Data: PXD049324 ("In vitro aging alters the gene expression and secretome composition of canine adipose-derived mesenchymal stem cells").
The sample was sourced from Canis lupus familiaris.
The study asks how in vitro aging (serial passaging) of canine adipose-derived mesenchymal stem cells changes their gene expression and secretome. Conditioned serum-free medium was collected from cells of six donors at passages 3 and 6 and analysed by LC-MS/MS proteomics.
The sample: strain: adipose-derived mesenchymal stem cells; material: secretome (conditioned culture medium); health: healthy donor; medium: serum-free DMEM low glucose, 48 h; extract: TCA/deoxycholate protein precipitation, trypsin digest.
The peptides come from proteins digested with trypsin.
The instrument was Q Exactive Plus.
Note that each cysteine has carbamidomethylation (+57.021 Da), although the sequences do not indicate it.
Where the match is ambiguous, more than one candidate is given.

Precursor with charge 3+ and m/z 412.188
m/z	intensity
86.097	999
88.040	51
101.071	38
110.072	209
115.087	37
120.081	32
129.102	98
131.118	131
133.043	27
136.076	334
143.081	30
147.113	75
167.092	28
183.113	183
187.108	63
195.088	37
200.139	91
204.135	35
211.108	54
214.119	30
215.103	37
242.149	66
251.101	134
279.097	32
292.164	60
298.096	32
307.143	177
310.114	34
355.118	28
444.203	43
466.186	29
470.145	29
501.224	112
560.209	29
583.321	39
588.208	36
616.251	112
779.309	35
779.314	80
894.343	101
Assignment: IQVDYDGHCK (confident)
Modifications: only the fixed ones
Monoisotopic mass: 1233.5448 Da
From protein: Follistatin-related protein 1 (FSTL1, A0A8C0RGH3)
Location: 329-338
Observed mass: 1233.542 Da
Order not fixed by the main ion series: I1-Q2
Identified fragments: 86.10 = imm(L/I), 88.04 = imm(D), 101.07 = imm(Q), 110.07 = imm(H), 129.10 = y1-H2O, 133.04 = imm(C(cam)), 136.08 = imm(Y), 147.11 = y1, 167.09 = int(GH-CO), 187.11 = int(VD-CO), 195.09 = int(GH), 215.10 = int(VD), 242.15 = b2, 251.10 = int(DY-CO), 279.10 = int(DY), 298.10 = int(HC), 307.14 = y2, 310.11 = int(DGH), 355.12 = int(GHC), 444.20 = y3, 470.15 = int(DGHC), 501.22 = y4, 616.25 = y5, 779.31 = y6, 894.34 = y7